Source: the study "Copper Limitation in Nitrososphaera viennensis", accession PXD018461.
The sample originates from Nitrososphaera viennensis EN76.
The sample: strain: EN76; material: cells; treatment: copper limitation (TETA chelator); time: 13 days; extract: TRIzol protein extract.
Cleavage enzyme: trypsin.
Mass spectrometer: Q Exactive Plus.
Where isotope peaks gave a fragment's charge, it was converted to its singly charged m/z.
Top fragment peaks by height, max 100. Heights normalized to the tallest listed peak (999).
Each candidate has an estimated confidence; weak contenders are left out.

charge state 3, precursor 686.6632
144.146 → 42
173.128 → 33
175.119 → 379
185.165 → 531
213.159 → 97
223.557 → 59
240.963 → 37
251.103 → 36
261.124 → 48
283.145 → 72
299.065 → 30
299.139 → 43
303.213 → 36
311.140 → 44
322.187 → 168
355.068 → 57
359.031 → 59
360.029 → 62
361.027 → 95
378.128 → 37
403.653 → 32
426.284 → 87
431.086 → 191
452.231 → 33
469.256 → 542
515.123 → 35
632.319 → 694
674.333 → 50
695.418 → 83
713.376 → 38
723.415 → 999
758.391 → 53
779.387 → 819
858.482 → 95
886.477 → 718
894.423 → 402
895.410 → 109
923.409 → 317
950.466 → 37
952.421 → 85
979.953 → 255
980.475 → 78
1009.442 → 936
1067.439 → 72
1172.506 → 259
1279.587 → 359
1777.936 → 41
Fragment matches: y1 at 175.119, a2 at 185.165, b2 at 213.159, internal FY-28 at 283.145, internal FY at 311.140, y2 at 322.187, internal DDF at 378.128, b4 at 426.284, y3-17 at 452.231, y3 at 469.256, y4 at 632.319, a7 at 695.418, b7 at 723.415, y5 at 779.387, a8 at 858.482, b8 at 886.477, y6 at 894.423, y14^2 at 923.409, y15^2 at 979.953, y7 at 1009.442, y8 at 1172.506, b11 at 1279.587
Potential peptides:
1) VLGRPAEYYDDFYFFR - 99%
Formula: C100H132N22O26
Precursor mass error: -0.3 ppm
Matched intensity: 84%
Cleavages seen: 12 of 15
Protein: Peptidase M3A/M3B catalytic domain-containing protein (NVIE_007480, A0A060HN31)
Residues: 196-211
Organism: Nitrososphaera viennensis
Observed mass: 2056.968 Da